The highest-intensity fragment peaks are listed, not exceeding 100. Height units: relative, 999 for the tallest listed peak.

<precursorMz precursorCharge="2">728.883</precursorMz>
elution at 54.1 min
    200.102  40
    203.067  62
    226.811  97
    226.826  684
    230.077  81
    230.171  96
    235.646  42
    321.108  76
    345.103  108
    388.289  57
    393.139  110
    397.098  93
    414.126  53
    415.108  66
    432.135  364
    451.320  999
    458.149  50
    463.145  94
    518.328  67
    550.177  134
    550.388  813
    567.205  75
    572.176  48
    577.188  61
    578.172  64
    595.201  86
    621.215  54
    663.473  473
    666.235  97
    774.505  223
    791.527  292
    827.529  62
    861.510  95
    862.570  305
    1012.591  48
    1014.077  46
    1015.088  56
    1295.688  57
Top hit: SDNDYAQLVK(tmtpro)
ID confidence: very strong
Mods: a TMTpro tag on K10
Chemical formula: C57[13C]7H102N14[15N]2O22
Calculated monoisotopic mass: 1455.7530 Da
Backbone bonds with an ion: 7 of 9
Precursor neutral mass: 1455.751 Da
Order not shown by the fragments: S1-D2, N3-D4
Ion assignments: y1 (451.320) | y2 (550.388) | y3 (663.473) | y4 (791.527) | y5 (862.570) | b2 (203.067) | b4 (432.135) | b5 (595.201) | b6 (666.235) | y4-NH3 (774.505) | b4-H2O (414.126) | b4-NH3 (415.108) | b5-H2O (577.188) | b5-NH3 (578.172) | a5 (567.205) | int(AQ) (200.102) | int(DN) (230.077) | int(DND) (345.103) | int(NDY) (393.139)

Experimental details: Protein digestion was performed with trypsin. The instrument used was Orbitrap Fusion Lumos.